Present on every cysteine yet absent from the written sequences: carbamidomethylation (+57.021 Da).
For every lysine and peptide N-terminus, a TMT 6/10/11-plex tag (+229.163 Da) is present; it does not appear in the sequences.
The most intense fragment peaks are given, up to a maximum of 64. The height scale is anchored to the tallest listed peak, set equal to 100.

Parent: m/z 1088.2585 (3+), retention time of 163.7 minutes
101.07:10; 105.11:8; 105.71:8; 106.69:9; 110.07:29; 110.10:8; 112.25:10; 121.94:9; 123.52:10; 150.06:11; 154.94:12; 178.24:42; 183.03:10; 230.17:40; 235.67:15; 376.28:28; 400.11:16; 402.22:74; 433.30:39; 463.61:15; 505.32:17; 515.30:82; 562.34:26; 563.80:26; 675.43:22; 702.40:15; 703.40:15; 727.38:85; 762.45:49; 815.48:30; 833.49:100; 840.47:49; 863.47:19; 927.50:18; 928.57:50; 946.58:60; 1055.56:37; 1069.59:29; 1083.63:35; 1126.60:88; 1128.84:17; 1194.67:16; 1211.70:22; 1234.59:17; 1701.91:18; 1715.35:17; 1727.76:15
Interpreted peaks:
mz,ion
376.28,y1 +K
433.30,y2 +G
562.34,y3 +E
675.43,y4 +L
762.45,y5 +S
833.49,y6 +A
946.58,y7 +L
1083.63,y8 +H
1211.70,y9 +Q
402.22,b2 +GD
515.30,b3 +I
727.38,b5 +PD
840.47,b6 +L
927.50,b7 +S
1055.56,b8 +Q
1126.60,b9 +A
815.48,y6-H2O
928.57,y7-H2O
1194.67,y9-NH3
101.07,imm Q
110.07,imm H
230.17,tag ion
Top candidate: GDIPDLSQAPSSLLDALEQHLASLEGK
Certainty: 99%
Other contenders: none in contention
Elemental formula: C137[13C]8H238N34[15N]2O48
Error: +1.2 ppm
Matched intensity: 72%
Bonds covered: 16 of 26
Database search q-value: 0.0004
Protein's organism: Felis catus
Neutral mass: 3261.754 Da
Order not shown by the fragments: G1-D2, P4-D5, P10-E18

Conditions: Sample species: Felis catus. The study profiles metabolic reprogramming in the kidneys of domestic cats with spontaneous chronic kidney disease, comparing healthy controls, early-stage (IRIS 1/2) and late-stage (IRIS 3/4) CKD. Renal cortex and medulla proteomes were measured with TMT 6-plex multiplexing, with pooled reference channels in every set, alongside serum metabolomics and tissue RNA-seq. Recorded for this sample: material: kidney medulla. Enzymatic digestion was performed using trypsin. Note that the instrument was Orbitrap Fusion Lumos.